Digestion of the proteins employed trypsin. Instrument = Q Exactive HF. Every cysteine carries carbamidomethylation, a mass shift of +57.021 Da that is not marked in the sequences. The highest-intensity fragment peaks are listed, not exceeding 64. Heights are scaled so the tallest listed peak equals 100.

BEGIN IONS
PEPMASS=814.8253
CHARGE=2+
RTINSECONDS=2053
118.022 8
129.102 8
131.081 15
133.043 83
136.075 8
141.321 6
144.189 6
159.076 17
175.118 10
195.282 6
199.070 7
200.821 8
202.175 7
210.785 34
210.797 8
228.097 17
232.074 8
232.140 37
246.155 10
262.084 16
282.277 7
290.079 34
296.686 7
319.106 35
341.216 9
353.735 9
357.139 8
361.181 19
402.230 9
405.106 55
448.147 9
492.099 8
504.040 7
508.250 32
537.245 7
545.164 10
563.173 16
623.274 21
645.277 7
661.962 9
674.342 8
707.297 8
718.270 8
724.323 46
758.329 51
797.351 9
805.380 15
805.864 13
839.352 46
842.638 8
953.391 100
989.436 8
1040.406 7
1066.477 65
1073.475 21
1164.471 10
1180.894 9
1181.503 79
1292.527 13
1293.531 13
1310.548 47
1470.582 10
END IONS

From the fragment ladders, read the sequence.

Precursor record: m/z 814.8253 | charge 2+ | neutral mass 1627.636 Da.

For the y series, read from the C-terminus and start from water plus a proton (19.018):
y1 175.118: +156.100 = R
y2 232.140: +57.022 = G
y3 361.181: +129.041 = E
y4 508.250: +147.069 = F
y5 623.274: +115.024 = D
y6 724.323: +101.049 = T
y7 839.352: +115.029 = D
y8 953.391: +114.039 = N
y9 1066.477: +113.086 = L/I
y10 1181.503: +115.026 = D
y11 1310.548: +129.045 = E
y12 1470.582: +160.034 = C(+57.02)
How far from the last y ion to MH+? 158.06 = a mass that would fit A + S, or G + T

b series, N-terminal end first, starting from the mass of a proton (1.007):
b2 159.076: +158.069 = a mass that would fit A + S, or G + T
b3 319.106: +160.030 = C(+57.02)
b4 448.147: +129.041 = E
b5 563.173: +115.026 = D

So far the sequence reads (158.069 Da)CEDLNDTDFEGR, with masses in place of the unread parts. Read L as L or I.

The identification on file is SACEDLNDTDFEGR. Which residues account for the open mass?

- SA: calculated 158.069, observed 158.069
The peptide's calculated mass is 1627.642 Da.

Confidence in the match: secure, 99%
Identified fragments: 175.118 y1, 232.140 y2, 361.181 y3, 508.250 y4, 623.274 y5, 724.323 y6, 839.352 y7, 953.391 y8, 1066.477 y9, 1181.503 y10, 1310.548 y11, 1470.582 y12, 159.076 b2, 319.106 b3, 448.147 b4, 563.173 b5, 707.297 y6-NH3, 1164.471 y10-NH3, 1292.527 y11-H2O, 1293.531 y11-NH3, 545.164 b5-H2O, 131.081 a2, 232.074 AC internal, 262.084 CE-CO internal, 290.079 CE internal, 405.106 CED internal, 133.043 immonium C(cam)